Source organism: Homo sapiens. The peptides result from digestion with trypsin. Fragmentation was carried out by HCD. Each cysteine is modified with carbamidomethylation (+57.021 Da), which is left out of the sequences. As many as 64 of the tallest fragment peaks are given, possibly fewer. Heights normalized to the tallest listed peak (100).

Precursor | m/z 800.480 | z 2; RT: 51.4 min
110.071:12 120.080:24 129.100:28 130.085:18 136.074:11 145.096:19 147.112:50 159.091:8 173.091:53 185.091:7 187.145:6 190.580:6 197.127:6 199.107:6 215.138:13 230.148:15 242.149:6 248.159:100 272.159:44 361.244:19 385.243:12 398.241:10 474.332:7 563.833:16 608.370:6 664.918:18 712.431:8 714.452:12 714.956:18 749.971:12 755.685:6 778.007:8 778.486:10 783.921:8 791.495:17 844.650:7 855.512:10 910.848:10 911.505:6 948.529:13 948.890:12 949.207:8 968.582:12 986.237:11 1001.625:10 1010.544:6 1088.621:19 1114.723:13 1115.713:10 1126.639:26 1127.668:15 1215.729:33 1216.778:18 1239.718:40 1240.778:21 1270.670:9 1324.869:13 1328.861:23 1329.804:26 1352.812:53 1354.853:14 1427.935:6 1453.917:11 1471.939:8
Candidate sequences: {"TAVLTLIREEIITK": "probable, 90%"}
PTMs: none
Explained intensity: 59%
Bonds covered: 8 of 13
Organism: Homo sapiens
Residues whose order the peaks leave open: T5-E10
Assignments:
129.10: y1-H2O
130.09: y1-NH3
145.10: a2
147.11: y1
173.09: b2
187.15: int LT-CO
197.13: int LT-H2O
215.14: int LT
230.15: y2-H2O
248.16: y2
272.16: b3
361.24: y3
385.24: b4
474.33: y4
563.83: b10²⁺
608.37: y10²⁺
664.92: y11²⁺
714.45: y12²⁺
714.96: y12²⁺ M+1
749.97: y13²⁺
791.50: precursor-H2O²⁺
1126.64: b10
1215.73: y10
1239.72: b11
1352.81: b12